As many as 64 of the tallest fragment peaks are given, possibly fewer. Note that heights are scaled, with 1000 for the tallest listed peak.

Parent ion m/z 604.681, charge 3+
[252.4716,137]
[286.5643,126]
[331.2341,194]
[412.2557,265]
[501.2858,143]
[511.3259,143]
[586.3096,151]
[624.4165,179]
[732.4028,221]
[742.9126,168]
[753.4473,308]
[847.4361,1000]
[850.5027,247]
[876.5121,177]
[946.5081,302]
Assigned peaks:
331.2341 → y3
732.4028 → y6
847.4361 → y7
946.5081 → y8
412.2557 → b4
511.3259 → b5
624.4165 → b6
753.4473 → b7
586.3096 → y10-17(2+)
Best candidate: VLAQVLEIVDQC(cam)IALK
ID confidence: high
Mods: carbamidomethylation on C12
Calculated mass: 1811.0227 Da
Intensity explained: 73%
Backbone bonds with an ion: 8 of 15
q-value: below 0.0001
Source protein: Aminopeptidase (MXAN_7158, Q1CWF2)
Position in protein: 876-891
Species: Myxococcus xanthus
Observed mass: 1811.021 Da
Order not shown by the fragments: V1-Q4, Q11-I13, A14-K16

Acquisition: Taxon: Myxococcus xanthus DK 1622. Recorded for this sample: strain: DK1622 background; material: cells. Proteins were cut into peptides with trypsin. Tandem mass spectra were obtained on Orbitrap Exploris 480 by means of HCD fragmentation.